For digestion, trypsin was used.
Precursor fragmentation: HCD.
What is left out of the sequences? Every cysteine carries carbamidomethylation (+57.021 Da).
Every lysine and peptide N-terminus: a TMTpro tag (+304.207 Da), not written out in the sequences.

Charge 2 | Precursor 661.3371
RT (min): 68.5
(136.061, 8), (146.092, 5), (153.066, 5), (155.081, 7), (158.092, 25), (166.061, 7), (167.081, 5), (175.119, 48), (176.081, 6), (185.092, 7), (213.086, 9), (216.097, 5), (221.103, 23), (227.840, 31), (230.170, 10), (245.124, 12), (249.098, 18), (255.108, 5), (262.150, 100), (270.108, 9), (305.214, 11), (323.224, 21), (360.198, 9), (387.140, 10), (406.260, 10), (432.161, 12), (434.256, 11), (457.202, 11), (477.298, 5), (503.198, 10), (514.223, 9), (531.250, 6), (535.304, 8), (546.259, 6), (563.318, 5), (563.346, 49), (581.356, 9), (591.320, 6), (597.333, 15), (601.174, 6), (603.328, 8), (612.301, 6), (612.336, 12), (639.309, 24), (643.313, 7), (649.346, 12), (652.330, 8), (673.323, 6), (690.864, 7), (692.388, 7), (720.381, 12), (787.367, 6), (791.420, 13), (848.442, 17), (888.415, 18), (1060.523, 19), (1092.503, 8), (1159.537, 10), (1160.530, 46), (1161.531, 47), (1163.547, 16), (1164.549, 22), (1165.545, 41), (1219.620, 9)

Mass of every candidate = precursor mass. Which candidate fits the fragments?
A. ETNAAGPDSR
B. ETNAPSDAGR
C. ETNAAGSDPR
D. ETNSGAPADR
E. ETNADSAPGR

Choice A, ETNAAGPDSR.

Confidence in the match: 99%
Peak labels:
158.092 → y1-NH3
175.119 → y1
245.124 → y2-NH3
262.150 → y2
270.108 → internal GPD
305.214 → whole tag
406.260 → a1
434.256 → b1
457.202 → y4-NH3
514.223 → y5-NH3
531.250 → y5
535.304 → b2
649.346 → b3
652.330 → p-H2O^2
673.323 → y7
692.388 → a4
720.381 → b4
787.367 → y8
791.420 → b5
848.442 → b6
888.415 → y9
1060.523 → b8